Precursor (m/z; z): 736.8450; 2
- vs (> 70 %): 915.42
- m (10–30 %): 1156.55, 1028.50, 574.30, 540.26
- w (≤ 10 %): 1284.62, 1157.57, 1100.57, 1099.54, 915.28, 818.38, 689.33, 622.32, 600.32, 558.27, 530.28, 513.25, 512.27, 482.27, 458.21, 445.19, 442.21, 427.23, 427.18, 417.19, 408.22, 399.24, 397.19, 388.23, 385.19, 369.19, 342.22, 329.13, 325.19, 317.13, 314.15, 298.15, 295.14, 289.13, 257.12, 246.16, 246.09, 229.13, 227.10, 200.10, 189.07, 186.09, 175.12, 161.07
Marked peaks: 161.07 a2, 175.12 y1, 186.09 GAG internal, 189.07 b2, 200.10 AGA internal, 227.10 PE internal, 229.13 y2-NH3, 246.09 b3, 246.16 y2, 257.12 GAGA internal, 289.13 a4, 317.13 b4, 388.23 y4, 417.19 a6, 427.18 b6-H2O, 445.19 b6, 458.21 y9++, 530.28 a7, 540.26 b7-H2O, 558.27 b7, 574.30 y6, 689.33 y7, 915.42 y9, 1028.50 y10, 1099.54 y11, 1156.55 y12, 1284.62 y14
Peptide: GMGAGALPEN[+0.9840]GEAAAR
Confidence in the match: confident, 99%
PTMs: deamidation on N10
Elemental formula: C59H97N19O23S
Theoretical neutral mass: 1471.6725 Da
Precursor mass error: +2.0 ppm
Intensity explained: 76%
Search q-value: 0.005
Neutral mass: 1471.675 Da
Order not shown by the fragments: G1-M2, P8-E9, G11-E12

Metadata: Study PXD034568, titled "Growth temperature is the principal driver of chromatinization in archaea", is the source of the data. Sample details: organism: Methanomassiliicoccus luminyensis; strain: DSM 25720; material: cells; extract: whole cell extract; time: 10 days growth. Enzymatic digestion was performed using trypsin. Acquisition details: instrument Q Exactive, fragmentation HCD.